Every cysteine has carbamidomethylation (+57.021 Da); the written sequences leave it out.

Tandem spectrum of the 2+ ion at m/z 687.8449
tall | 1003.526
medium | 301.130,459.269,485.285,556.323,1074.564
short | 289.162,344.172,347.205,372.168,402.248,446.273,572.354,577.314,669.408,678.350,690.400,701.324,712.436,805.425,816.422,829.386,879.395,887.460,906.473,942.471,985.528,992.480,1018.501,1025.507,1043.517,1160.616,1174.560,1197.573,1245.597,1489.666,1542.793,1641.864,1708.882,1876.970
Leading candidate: GGWAPTDLMVTAR
Match probability: 99%
Alternative assignments: none in contention
Mods: none
Explained intensity: 54%
Backbone bonds with an ion: 8 of 12
Protein's organism: Streptomyces rimosus
Order not fixed by the main ion series: G1-W3, T11-R13
Peak labels: 1003.526 is y(9); 301.130 is b(3); 1074.564 is y(10); 372.168 is b(4); 906.473 is y(8); 805.425 is y(7); 690.400 is y(6); 577.314 is y(5); 344.172 is a(4); 446.273 is y(4); 347.205 is y(3)

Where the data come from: Sample organism: Streptomyces rimosus subsp. rimosus. Recorded for this sample: material: cells. The digestion used trypsin. Instrument for these spectra: Q Exactive HF. Fragment peaks have been charge-reduced to 1+ wherever their charge could be determined.